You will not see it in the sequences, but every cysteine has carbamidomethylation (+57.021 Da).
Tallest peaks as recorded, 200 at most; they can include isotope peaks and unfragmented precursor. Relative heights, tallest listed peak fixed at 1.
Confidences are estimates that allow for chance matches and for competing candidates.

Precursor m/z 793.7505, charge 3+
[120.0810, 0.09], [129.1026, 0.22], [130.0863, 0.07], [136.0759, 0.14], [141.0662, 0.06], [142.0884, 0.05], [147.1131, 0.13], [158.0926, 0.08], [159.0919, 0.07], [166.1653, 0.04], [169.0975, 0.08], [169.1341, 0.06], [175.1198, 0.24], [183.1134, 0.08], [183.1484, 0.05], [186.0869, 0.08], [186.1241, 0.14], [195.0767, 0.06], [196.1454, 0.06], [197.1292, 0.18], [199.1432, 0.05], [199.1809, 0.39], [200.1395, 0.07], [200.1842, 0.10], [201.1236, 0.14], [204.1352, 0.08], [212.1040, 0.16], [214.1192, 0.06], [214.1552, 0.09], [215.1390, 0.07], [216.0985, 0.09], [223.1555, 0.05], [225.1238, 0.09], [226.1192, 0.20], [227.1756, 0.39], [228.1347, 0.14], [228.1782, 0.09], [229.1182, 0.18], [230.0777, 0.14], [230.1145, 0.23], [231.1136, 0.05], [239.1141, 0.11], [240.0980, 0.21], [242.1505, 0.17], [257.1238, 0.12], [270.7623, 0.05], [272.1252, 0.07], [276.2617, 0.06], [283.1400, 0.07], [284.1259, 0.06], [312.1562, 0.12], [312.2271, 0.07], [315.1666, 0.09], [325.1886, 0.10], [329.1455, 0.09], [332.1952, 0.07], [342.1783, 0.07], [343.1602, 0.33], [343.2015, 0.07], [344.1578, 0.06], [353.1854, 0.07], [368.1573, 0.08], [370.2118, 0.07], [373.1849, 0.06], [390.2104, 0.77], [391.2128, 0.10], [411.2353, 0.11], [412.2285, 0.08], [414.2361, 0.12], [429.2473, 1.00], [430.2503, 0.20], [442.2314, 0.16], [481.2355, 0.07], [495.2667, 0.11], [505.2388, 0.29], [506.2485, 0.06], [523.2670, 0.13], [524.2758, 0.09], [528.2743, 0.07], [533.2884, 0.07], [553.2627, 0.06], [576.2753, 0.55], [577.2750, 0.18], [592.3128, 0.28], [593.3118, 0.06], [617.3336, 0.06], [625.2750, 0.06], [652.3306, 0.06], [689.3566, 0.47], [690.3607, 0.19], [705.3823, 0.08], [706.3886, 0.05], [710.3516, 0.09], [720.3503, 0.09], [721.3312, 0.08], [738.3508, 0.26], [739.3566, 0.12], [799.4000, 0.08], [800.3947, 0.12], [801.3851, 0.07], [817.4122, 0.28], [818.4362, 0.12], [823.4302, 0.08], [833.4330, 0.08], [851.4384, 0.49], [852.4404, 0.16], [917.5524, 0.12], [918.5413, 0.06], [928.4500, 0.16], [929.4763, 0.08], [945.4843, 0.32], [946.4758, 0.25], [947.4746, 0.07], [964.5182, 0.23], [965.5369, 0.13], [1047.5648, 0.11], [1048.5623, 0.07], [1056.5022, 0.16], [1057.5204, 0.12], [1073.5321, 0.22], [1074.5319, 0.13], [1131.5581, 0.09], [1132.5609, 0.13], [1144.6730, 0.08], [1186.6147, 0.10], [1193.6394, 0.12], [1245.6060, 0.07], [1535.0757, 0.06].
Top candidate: ISNAHSQLLTQLQQQLADSQR
Confidence: 0.99
Runners-up: none
Molecular formula: C99H167N33O35; Precursor error: -0.2 ppm; Intensity explained: 41%; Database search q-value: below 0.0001; Protein match: Cell division coordinator CpoB (cpoB, B4ESS6); Species: Proteus mirabilis; Precursor neutral mass: 2378.230 Da
Identified fragments:
* 175.1198 = y(1)
* 390.2104 = y(3)
* 505.2388 = y(4)
* 576.2753 = y(5)
* 689.3566 = y(6)
* 817.4122 = y(7)
* 945.4843 = y(8)
* 1073.5321 = y(9)
* 1186.6147 = y(10)
* 201.1236 = b(2)
* 315.1666 = b(3)
* 523.2670 = b(5)
* 738.3508 = b(7)
* 851.4384 = b(8)
* 964.5182 = b(9)
* 533.2884 = b(10) 2+
* 1193.6394 = b(11)
* 158.0926 = y(1)-NH3
* 373.1849 = y(3)-NH3
* 799.4000 = y(7)-H2O
* 800.3947 = y(7)-NH3
* 928.4500 = y(8)-NH3
* 1056.5022 = y(9)-NH3
* 528.2743 = y(9)-H2O 2+
* 183.1134 = b(2)-H2O
* 720.3503 = b(7)-H2O
* 721.3312 = b(7)-NH3
* 833.4330 = b(8)-H2O
* 1047.5648 = b(10)-H2O
* 929.4763 = b(17)-NH3 2+
* 495.2667 = a(5)
* 370.2118 = int(QLQ)
* 391.2128 = y(3) isotope
* 577.2750 = y(5) isotope
* 690.3607 = y(6) isotope
* 739.3566 = b(7) isotope
* 852.4404 = b(8) isotope
* 1048.5623 = b(10)-H2O isotope
* 1074.5319 = y(9) isotope

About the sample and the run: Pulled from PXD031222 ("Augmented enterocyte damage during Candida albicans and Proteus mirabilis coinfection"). Organisms in this study: Candida albicans and Proteus mirabilis HI4320. Recorded for this sample: strain: HI4320; medium: KBM cell culture medium; treatment: none (unconditioned medium); time: 5 h. Cleaved with trypsin. Tandem mass spectra were obtained on Q Exactive HF.